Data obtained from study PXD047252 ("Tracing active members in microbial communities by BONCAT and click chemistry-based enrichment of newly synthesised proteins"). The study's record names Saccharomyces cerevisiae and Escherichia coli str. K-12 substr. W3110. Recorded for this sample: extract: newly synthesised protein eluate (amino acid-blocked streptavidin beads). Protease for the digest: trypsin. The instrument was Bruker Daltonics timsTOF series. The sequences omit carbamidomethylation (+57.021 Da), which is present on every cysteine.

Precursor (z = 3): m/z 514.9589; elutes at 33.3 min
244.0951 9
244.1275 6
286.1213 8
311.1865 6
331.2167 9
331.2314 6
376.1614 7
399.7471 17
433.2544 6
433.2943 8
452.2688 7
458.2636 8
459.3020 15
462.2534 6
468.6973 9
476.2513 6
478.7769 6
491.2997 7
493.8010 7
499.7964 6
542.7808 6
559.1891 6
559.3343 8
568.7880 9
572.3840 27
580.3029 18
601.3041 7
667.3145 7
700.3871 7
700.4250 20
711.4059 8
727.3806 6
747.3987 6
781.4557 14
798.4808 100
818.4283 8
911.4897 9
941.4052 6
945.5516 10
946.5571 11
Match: QLLNEFPELKGVR (good, 90%)
Modifications: none; Precursor mass error: -1.1 ppm; Explained intensity: 48%; Bond coverage: 4 of 12; Protein match: Fe/S biogenesis protein NfuA (nfuA, P63022); Organism: Escherichia coli; Precursor neutral mass: 1541.855 Da; Residues the ladder does not order: Q1-E5, P7-E8, K10-R13
Peaks accounted for:
399.75  y7++
459.30  y4+
572.38  y5+
580.30  b5-H2O+
727.38  b6-H2O+
781.46  y7-NH3+
798.48  y7+
945.55  y8+
946.56  y8+ 13C